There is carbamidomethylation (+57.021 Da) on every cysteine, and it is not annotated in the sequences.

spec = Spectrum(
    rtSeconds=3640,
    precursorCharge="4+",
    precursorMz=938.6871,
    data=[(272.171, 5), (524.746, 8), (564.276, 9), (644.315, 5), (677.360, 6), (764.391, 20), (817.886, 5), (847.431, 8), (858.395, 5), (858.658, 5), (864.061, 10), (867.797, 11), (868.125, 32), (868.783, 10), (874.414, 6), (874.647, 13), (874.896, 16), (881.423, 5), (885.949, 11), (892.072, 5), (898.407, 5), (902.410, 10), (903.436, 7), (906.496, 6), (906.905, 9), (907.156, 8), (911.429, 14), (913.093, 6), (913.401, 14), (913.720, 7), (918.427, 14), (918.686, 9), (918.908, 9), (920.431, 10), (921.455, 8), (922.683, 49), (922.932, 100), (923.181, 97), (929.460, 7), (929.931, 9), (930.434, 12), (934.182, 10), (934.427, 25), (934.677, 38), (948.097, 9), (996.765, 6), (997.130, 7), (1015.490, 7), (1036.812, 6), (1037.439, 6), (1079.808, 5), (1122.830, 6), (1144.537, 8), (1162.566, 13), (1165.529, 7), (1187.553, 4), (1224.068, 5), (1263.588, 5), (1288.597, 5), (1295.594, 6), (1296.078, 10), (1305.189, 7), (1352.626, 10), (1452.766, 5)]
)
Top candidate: KEKEEEELFPESERPEMLSEQEHM(+15.99)SISGSSAR (confidence 90%)
Calculated monoisotopic mass: 3750.6989 Da | Bond coverage: 15 of 31 | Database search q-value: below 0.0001 | Neutral mass: 3750.719 Da | Order not fixed by the main ion series: K1-E2, P10-P15, E16-M17, L18-E20, Q21-E22, S27-R32
Ions assigned: {"524.746": "y10 2+", "564.276": "y6", "644.315": "b5", "677.360": "y7", "764.391": "y8", "817.886": "y15 2+", "847.431": "y9-CH4SO", "864.061": "y23 3+", "874.414": "a7", "874.896": "y16-NH3 2+", "902.410": "b7", "911.429": "y9", "913.093": "y24 3+", "920.431": "b15-H2O 2+", "922.683": "precursor-CH4SO 4+", "922.932": "precursor-CH4SO 4+ iso1", "923.181": "precursor-CH4SO 4+ iso2", "929.460": "b15 2+", "934.182": "precursor-H2O 4+", "934.427": "precursor-NH3 4+", "934.677": "precursor-NH3 4+ iso1", "996.765": "b24 3+", "1015.490": "b8", "1036.812": "y27 3+", "1079.808": "y28 3+", "1122.830": "y29 3+", "1144.537": "b9-H2O", "1162.566": "b9", "1165.529": "y30 3+", "1224.068": "b20 2+", "1263.588": "y23-CH4SO 2+", "1295.594": "y23 2+", "1352.626": "b22 2+"}

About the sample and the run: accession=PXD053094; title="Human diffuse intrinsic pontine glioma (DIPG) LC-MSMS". Sample species: Homo sapiens. The study examines how H3.3K27M oncohistones drive CREB5/ID1 expression to sustain stem-like states in diffuse intrinsic pontine glioma cells, and how CREB5 cooperates with BRG1. Flag-tag immunoprecipitation coupled with mass spectrometry was used to identify interaction partners of a Flag-tagged bait, compared with an empty-vector control. Whole-cell lysates of DIPG cells immunoprecipitated with anti-Flag affinity gel, eluates run on SDS-PAGE, Coomassie-stained bands excised, in-gel digested and analysed by LC-MS/MS on a Q Exactive HF; database search against human UniProt at 1% FDR. Sample details: material: anti-Flag immunoprecipitate from whole-cell lysate; extract: Flag affinity pull-down, SDS-PAGE gel bands. Digested with trypsin. Instrument: Q Exactive HF (fragmentation by HCD).